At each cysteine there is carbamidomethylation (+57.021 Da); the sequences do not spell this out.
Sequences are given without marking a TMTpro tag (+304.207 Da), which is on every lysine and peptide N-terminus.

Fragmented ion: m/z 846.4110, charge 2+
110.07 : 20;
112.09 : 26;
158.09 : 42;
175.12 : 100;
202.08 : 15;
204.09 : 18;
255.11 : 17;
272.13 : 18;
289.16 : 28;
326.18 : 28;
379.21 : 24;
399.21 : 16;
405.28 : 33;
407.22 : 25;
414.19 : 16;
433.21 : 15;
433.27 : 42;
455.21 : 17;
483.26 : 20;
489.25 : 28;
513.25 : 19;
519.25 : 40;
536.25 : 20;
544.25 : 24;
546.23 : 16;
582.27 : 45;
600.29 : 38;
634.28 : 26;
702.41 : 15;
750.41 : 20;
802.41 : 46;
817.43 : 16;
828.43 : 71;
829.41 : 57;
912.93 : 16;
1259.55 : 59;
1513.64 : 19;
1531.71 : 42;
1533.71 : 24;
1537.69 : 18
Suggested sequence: QPSGTGPEDTEGGR (90%)
PTMs: only the fixed ones
Explained intensity: 35%
Bond coverage: 5 of 13
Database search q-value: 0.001
Species: Homo sapiens
Measured neutral mass: 1690.807 Da
Residues whose order the peaks leave open: P2-E8, T10-E11
Identified fragments: 112.09 -> imm(R-NH3); 158.09 -> y1-NH3; 175.12 -> y1; 272.13 -> y3-NH3; 289.16 -> y3; 405.28 -> a1; 433.27 -> b1; 519.25 -> y5; 634.28 -> y6; 1259.55 -> y13

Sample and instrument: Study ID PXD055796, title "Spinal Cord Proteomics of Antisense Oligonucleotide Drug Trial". The sample analysed here came from Homo sapiens. Experimental condition: run type: fraction series; material: spinal cord tissue; extract: high-pH reversed-phase peptide fraction; fraction: 23. Digestion enzyme: trypsin. Data were collected with HCD fragmentation on Orbitrap Astral.